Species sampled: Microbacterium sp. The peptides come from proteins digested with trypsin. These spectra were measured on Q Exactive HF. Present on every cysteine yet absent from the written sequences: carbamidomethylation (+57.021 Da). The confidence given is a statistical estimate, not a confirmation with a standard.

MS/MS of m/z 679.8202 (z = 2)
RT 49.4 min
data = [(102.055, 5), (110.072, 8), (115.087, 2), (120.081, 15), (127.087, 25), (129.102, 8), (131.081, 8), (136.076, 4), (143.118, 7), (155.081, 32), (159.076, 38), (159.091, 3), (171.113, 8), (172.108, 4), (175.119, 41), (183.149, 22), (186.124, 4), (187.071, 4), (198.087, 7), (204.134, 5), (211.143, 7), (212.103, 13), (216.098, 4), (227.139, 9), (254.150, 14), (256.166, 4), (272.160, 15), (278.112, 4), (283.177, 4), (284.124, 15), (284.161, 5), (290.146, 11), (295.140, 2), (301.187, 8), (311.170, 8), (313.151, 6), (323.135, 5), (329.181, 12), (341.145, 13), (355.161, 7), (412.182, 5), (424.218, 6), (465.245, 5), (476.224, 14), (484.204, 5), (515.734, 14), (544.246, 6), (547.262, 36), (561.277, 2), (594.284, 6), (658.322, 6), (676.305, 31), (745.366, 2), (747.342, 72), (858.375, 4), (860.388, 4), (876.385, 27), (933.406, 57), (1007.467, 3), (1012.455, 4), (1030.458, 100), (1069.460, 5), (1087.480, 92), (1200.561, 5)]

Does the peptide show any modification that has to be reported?
Modifications to report: none.

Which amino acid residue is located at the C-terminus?
Arginine [R].

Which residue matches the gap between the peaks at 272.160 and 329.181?
The residue mass of glycine (G) is 57.021, which matches the gap of 57.021.

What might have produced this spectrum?
TGLGPGEAEAWDR (0.99)

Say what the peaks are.
immonium E 102.055
internal GP-CO 127.087
a2 131.081
internal GL-CO 143.118
internal GP 155.081
b2 159.076
immonium W 159.091
internal GL 171.113
y1 175.119
internal GE 187.071
internal GPG 212.103
b3-H2O 254.150
b3 272.160
internal PGE 284.124
y2 290.146
a4 301.187
b4-H2O 311.170
b4 329.181
internal GPGE 341.145
internal PGEA 355.161
b6-H2O 465.245
y3 476.224
internal PGEAE 484.204
y9^2 515.734
y10^2 544.246
y4 547.262
b7-H2O 594.284
y5 676.305
y6 747.342
y7-H2O 858.375
y7 876.385
y8 933.406
y9-H2O 1012.455
y9 1030.458
y10-H2O 1069.460
y10 1087.480
y11 1200.561

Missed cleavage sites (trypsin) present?
No missed sites.